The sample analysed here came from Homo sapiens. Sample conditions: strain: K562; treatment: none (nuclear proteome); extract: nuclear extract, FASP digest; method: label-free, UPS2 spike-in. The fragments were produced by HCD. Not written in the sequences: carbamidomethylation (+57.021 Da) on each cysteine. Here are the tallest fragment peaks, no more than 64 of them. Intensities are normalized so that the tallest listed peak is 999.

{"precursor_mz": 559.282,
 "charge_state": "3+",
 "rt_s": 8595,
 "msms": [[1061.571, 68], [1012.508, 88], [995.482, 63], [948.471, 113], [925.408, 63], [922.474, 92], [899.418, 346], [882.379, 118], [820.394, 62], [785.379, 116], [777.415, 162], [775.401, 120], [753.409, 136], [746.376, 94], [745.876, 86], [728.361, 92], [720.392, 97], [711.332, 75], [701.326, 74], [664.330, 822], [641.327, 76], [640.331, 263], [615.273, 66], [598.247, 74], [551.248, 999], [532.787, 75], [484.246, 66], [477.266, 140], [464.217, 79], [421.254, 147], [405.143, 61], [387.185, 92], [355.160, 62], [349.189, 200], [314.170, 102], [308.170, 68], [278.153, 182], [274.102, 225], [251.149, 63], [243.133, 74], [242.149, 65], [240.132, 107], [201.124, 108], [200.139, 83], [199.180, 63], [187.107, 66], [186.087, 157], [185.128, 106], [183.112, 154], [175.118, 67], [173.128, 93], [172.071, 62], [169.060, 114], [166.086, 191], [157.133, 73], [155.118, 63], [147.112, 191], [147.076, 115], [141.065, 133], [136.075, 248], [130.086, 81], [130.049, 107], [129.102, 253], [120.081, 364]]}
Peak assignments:
ion	m/z
y1-H2O+	129.102
y1-NH3+	130.086
y1+	147.112
b2-NH3+	169.060
NG internal	172.071
IS-CO internal	173.128
IS-H2O internal	183.112
b2+	186.087
IS internal	201.124
EI internal	243.133
SDA internal	274.102
y2+	278.153
y3+	349.189
ISDA internal	387.185
SDAM internal	405.143
y4+	464.217
y5+	551.248
b6-NH3+	598.247
b6+	615.273
y6+	664.330
b7-NH3+	711.332
b7+	728.361
y14++	745.876
y14++ isotope	746.376
y7+	777.415
b8+	785.379
b9+	899.418
y9+	948.471
b10-NH3+	995.482
b10+	1012.508
y10+	1061.571
Putative peptide: ANGDKEIGNIISDAMK (confidence 0.99)
PTMs: none; Molecular formula: C69H118N20O26S; Monoisotopic mass: 1674.8247 Da; Matched intensity: 59%; Backbone bonds with an ion: 11 of 15; Precursor neutral mass: 1674.824 Da